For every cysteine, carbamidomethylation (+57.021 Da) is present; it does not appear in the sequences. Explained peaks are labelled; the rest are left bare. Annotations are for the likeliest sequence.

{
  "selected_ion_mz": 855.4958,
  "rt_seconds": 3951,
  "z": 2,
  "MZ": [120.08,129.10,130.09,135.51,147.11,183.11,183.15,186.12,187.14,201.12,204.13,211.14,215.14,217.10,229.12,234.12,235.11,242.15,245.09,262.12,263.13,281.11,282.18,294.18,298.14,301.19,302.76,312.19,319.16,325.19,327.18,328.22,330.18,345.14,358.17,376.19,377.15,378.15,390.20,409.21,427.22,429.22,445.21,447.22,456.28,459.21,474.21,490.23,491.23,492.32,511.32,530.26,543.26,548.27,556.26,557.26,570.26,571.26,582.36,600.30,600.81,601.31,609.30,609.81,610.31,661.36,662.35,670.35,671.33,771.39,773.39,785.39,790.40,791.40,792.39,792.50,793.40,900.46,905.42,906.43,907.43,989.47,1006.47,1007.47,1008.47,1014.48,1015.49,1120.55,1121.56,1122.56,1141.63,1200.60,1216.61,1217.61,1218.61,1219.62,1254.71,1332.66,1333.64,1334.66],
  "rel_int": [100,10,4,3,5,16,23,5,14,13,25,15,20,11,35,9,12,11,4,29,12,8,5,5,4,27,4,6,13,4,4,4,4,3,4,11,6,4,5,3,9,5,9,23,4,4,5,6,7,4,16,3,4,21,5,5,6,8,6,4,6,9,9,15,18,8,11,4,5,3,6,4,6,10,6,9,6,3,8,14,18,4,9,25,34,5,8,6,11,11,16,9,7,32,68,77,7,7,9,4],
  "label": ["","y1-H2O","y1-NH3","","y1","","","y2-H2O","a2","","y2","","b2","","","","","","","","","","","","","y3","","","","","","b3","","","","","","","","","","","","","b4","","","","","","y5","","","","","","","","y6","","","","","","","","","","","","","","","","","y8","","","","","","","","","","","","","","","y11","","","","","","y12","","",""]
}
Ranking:
1. TLIQLGYEPIAPLPGK - 0.90
Chemical formula: C81H132N18O22 | Explained intensity: 15% | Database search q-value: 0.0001 | From protein: LD43650p (Mtch, Q9V3Y4) | Position in protein: 39-54 | Protein's organism: Drosophila melanogaster | Residues whose order the peaks leave open: T1-L2, G6-E8, P9-I10, P12-L13

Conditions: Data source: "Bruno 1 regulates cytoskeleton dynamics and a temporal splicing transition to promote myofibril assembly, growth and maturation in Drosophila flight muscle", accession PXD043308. Derived from Drosophila melanogaster. Conditions of this sample: material: flight muscle. Proteins were digested with trypsin. Mass spectrometer Q Exactive HF, fragmentation HCD.